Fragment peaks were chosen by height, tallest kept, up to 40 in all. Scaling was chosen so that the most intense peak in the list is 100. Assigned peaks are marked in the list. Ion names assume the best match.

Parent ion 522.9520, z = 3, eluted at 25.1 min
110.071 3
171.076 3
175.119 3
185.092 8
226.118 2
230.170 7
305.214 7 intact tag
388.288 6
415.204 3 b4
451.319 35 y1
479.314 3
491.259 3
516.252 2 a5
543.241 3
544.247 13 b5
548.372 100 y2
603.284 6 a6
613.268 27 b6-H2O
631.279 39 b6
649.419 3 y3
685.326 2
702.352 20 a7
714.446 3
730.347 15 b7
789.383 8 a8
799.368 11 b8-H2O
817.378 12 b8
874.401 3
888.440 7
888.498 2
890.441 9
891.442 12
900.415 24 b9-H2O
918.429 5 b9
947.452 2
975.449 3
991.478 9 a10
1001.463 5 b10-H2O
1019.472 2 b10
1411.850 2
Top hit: RGNSESVSTTPK(+304.21) [very strong, 99%]
Modified residues: a TMTpro tag on K12
Chemical formula: C58[13C]7H112N18[15N]2O24
Calculated monoisotopic mass: 1565.8334 Da
Share of listed intensity explained: 80%
Backbone bonds with an ion: 8 of 11
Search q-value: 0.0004
Protein: Nuclear valosin-containing protein-like (Nvl, Q9DBY8)
Location: 128-139
Protein's organism: Mus musculus
Measured neutral mass: 1565.834 Da

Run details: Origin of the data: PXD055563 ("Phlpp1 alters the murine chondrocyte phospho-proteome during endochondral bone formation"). The sample under study is from Mus musculus. Conditions of this sample: material: chondrocytes; extract: total protein (unenriched); fraction: 01. Digestion enzyme: trypsin. Spectra from Orbitrap Fusion Lumos.